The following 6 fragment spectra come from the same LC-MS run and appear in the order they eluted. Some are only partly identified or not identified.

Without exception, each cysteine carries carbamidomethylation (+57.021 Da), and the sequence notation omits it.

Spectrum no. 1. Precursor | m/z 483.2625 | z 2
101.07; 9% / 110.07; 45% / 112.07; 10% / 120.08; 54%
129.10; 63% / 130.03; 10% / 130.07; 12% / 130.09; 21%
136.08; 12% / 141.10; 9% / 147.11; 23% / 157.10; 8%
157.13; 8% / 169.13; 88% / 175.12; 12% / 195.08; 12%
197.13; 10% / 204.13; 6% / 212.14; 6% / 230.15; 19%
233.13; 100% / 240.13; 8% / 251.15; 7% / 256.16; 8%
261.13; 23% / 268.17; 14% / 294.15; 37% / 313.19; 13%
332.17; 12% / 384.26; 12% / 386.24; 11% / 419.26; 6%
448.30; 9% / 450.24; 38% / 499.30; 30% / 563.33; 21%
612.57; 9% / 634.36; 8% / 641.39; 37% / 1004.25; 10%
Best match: M[Oxidation]IAALGVM[Oxidation]K
ID confidence: confident, 99%
Other contenders: nothing close
Intensity explained: 54% | Residues whose order the peaks leave open: M1-I2, G6-V7
Peak annotations: 129.10 y1-H2O; 130.09 y1-NH3; 147.11 y1; 197.13 b2-CH4SO; 230.15 y2-CH4SO; 233.13 a2; 256.16 int. IAA; 261.13 b2; 268.17 b3-CH4SO; 294.15 y2; 313.19 int. AALG; 332.17 b3; 386.24 y4-CH4SO; 450.24 y4; 563.33 y5; 634.36 y6; 641.39 y7-CH4SO

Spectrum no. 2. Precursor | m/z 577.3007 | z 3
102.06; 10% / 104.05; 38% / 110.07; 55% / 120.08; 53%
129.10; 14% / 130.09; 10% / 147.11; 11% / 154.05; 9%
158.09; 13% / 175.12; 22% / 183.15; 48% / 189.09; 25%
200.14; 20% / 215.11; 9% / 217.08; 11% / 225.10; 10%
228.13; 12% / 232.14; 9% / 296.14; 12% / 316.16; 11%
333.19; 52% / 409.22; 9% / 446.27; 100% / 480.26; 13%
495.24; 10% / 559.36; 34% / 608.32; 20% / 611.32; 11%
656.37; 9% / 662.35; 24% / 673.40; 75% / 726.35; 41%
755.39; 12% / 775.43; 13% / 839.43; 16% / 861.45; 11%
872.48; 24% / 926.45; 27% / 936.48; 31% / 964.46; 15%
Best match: IASHAQFNGMNLLTGR
ID confidence: possible, 50%
Other contenders: IASHAQFNGMNILTGR (possible, 50%)
Peak annotations, assuming the first: 104.05 Imm-M; 110.07 Imm-H; 120.08 Imm-F; 158.09 y1-NH3; 175.12 y1; 200.14 int. NL-CO; 215.11 y2-NH3; 225.10 int. SH; 228.13 int. NL; 232.14 y2; 296.14 int. ASH; 316.16 y3-NH3; 333.19 y3; 409.22 b4; 446.27 y4; 480.26 b5; 559.36 y5; 608.32 b6; 656.37 y6-NH3; 673.40 y6; 755.39 b7; 926.45 b9

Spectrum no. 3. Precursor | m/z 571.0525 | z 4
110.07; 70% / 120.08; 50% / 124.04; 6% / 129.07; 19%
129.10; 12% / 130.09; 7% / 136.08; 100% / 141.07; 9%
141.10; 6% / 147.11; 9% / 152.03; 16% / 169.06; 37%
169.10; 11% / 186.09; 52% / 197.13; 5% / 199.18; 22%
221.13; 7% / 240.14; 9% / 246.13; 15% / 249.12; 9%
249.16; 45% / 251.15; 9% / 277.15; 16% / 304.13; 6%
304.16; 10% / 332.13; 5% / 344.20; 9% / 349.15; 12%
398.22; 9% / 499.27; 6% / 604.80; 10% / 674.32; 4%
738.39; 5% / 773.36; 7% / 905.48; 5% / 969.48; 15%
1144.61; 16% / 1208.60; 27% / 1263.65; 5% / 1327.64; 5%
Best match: GQYLITFIHPAAPVNHEM[Oxidation]VK
ID confidence: probable, 90%
Other contenders: nothing close
Intensity explained: 82% | Residues whose order the peaks leave open: G1-Q2, L4-H9, P10-A12, P13-V14, N15-V19
Peak annotations: 110.07 Imm-H; 120.08 Imm-F; 129.10 y1-H2O; 130.09 y1-NH3; 136.08 Imm-Y; 141.10 int. PA-CO; 147.11 y1; 169.06 b2-NH3; 169.10 int. PA; 186.09 b2; 197.13 int. PV; 221.13 int. TF-CO; 240.14 int. PAA; 249.12 int. TF; 249.16 int. YL-CO; 251.15 int. IH; 277.15 int. YL; 332.13 b3-NH3; 349.15 b3; 398.22 int. FIH; 499.27 int. TFIH; 604.80 y11++; 773.36 y6; 905.48 y8-CH4SO; 969.48 y8; 1144.61 y11-CH4SO; 1208.60 y11; 1327.64 y12-H2O

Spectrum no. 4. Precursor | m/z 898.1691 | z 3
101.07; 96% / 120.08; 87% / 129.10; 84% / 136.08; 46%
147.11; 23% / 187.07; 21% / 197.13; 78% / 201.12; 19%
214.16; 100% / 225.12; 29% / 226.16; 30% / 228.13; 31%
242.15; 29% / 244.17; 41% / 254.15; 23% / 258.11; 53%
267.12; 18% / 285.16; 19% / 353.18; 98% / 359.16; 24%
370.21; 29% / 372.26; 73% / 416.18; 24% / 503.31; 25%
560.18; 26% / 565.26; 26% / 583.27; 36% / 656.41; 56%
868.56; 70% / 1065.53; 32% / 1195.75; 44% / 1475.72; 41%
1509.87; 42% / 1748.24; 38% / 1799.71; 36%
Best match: QLQETLAEGITGEQLNVLVGNIKPK
ID confidence: probable, 90%
Other contenders: nothing close
Intensity explained: 61% | Residues whose order the peaks leave open: Q1-L2, E4-V17, L18-V19, G20-I22
Peak annotations: 101.07 a1; 129.10 y1-H2O; 147.11 y1; 187.07 int. EG; 214.16 a2; 225.12 b2-NH3; 226.16 y2-H2O; 228.13 int. LN; 242.15 b2; 244.17 y2; 258.11 int. QE; 285.16 int. GNI; 353.18 b3-NH3; 370.21 b3; 372.26 y3; 416.18 int. TGEQ; 583.27 b5-NH3; 656.41 y6; 868.56 y8

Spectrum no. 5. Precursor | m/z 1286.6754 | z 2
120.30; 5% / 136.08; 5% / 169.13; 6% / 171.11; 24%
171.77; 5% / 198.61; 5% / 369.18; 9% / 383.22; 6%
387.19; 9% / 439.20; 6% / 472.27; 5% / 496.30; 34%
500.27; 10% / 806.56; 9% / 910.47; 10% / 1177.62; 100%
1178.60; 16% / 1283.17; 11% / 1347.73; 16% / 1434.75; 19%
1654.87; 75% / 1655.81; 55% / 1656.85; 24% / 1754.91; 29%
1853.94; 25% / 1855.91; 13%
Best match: GITDIAFTVGYSGLPAVEGLDLHAR
ID confidence: probable, 90%
Other contenders: nothing close
Intensity explained: 59% | Residues whose order the peaks leave open: G1-I2, T3-D4, A6-V9, G10-Y11, G13-L14, P15-V17, E18-D21, H23-R25
Peak annotations: 136.08 Imm-Y; 171.11 b2; 369.18 b4-H2O; 383.22 y3; 387.19 b4; 496.30 y4; 500.27 b5; 910.47 y8; 1177.62 y11; 1347.73 y13; 1434.75 y14; 1654.87 y16

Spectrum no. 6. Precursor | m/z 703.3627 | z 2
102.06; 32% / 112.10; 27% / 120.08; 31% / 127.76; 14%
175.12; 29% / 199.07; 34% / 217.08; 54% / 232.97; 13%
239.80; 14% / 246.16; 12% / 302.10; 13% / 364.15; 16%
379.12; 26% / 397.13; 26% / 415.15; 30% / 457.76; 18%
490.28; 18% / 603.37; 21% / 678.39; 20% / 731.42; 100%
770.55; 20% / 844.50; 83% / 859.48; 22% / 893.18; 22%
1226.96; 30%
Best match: [Gln->pyro-Glu]-QSSEFIQLMLAR
ID confidence: confident, 99%
Other contenders: nothing close
Intensity explained: 65% | Residues whose order the peaks leave open: Q1-S2, S3-E4, M9-L10
Peak annotations: 102.06 Imm-E; 120.08 Imm-F; 175.12 y1; 199.07 b2; 217.08 int. SE; 246.16 y2; 397.13 b4-H2O; 415.15 b4; 490.28 y4; 603.37 y5; 731.42 y6; 844.50 y7

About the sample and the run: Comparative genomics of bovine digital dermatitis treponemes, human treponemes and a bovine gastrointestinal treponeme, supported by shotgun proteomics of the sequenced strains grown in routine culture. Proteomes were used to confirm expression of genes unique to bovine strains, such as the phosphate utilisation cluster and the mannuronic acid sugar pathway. Conditions of this sample: organism: Treponema pedis; material: cell pellet. Digestion was done with trypsin. Instrument: Q Exactive.